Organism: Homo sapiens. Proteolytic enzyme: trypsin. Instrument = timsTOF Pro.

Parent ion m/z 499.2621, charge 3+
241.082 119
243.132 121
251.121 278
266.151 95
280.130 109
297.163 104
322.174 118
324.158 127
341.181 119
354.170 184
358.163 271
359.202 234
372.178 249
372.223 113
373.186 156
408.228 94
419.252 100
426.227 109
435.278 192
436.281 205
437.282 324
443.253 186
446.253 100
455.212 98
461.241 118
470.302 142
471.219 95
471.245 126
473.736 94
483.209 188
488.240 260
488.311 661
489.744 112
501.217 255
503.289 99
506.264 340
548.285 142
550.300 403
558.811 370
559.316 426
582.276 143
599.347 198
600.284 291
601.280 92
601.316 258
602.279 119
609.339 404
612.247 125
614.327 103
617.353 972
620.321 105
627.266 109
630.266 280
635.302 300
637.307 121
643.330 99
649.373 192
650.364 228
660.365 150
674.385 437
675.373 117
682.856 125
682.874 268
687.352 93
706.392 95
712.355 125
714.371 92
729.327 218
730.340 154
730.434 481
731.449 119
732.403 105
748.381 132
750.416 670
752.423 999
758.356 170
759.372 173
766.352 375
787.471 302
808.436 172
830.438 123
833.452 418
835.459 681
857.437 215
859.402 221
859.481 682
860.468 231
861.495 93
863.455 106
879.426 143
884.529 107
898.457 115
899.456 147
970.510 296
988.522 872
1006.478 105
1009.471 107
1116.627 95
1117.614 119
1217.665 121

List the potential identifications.
MFTKEELEEVIK
ID confidence: very strong

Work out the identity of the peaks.
a2 251.121
internal EEL-H2O 354.170
internal EEV 358.163
internal EEL 372.178
y4-H2O 470.302
internal LEEV 471.245
internal TKEE 488.240
y4 488.311
internal FTKE 506.264
y9-NH3^2+ 550.300
y9^2+ 558.811
y9^2+ isotope 559.316
y5-H2O 599.347
y10^2+ 609.339
y5 617.353
b5 637.307
y11^2+ 682.874
y6 730.434
b6 766.352
y7 859.481
b7 879.426
y8-H2O 970.510
y8 988.522
y9 1116.627
y10 1217.665

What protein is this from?
Proteasome subunit alpha type-5 (PSMA5, P28066), residues 228 to 239.